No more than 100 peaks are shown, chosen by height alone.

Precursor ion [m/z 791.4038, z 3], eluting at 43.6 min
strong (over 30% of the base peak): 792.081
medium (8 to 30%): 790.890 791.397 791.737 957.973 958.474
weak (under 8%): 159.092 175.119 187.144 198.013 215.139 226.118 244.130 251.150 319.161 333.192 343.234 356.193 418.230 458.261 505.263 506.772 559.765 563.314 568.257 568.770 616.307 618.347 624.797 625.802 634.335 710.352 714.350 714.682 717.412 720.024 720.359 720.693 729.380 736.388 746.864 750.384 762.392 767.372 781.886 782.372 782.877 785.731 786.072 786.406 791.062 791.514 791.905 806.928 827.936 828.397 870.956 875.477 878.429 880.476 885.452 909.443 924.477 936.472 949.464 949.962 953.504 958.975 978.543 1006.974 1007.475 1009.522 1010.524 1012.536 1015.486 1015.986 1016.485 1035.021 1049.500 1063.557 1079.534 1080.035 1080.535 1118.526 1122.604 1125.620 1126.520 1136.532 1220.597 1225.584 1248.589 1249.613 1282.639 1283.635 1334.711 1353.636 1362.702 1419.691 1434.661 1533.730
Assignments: y3 +GDK (319.161); y4 +V (418.230); y5 +S (505.263); y6 +L (618.347); y7 +V (717.412); y8 +Y (880.476); y9 +E (1009.522); y10 +I (1122.604); y11 +C(cam) (1282.639); y12 +H (1419.691); y12^2+ (710.352); y13 +N (1533.730); y13^2+ (767.372); y16^2+ +ANV (909.443); y17^2+ +P (957.973); y18^2+ +D (1015.486); y19^2+ +K (1079.534); y19^3+ (720.024); b2 +TL (215.139); b3 +K (343.234); b4 +D (458.261); b9 (953.504); b13^2+ (746.864); b14^2+ +Y (828.397); y2-H2O (244.130); y17-NH3^2+ (949.464); y18-NH3^2+ (1006.974); b9-NH3 (936.472); a2 (187.144); parent-NH3^3+ (785.731); parent^3+ (791.397); y19^3+ isotope (720.359); y19^3+ 2nd isotope (720.693); parent-NH3^3+ isotope (786.072); parent-NH3^3+ 2nd isotope (786.406); parent^3+ isotope (791.737); y17-NH3^2+ isotope (949.962); y17^2+ isotope (958.474); y17^2+ 2nd isotope (958.975); y18-NH3^2+ isotope (1007.475); y9 isotope (1010.524); y18^2+ isotope (1015.986); y18^2+ 2nd isotope (1016.485); y19^2+ isotope (1080.035); y19^2+ 2nd isotope (1080.535); y11 isotope (1283.635)
Peptide call: TLKDPANVNHC(cam)IEYVLSVGDK, 99%
Modifications: carbamidomethylation on C11 | Formula: C103H166N28O34S | Share of listed intensity explained: 41% | Backbone bonds with an ion: 15 of 20 | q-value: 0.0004 | Order taken from the database: T1-L2, A6-V8, G19-K21

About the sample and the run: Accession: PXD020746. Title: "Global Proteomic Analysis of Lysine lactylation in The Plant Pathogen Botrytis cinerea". Mycelia grown in YEPD, lysed in urea buffer, TCA/acetone precipitated, trypsin digested, high-pH reverse-phase fractionated, anti-lactyllysine immunoaffinity enriched; nanoLC C18 reversed-phase, Q Exactive Orbitrap data-dependent MS/MS. Conditions of this sample: organism: Botrytis cinerea; strain: B05.10; material: mycelium; genotype: wild type; medium: YEPD; extract: anti-lactyllysine enriched tryptic peptides. Protease: trypsin. Fragment spectra were generated by HCD and measured on Q Exactive HF.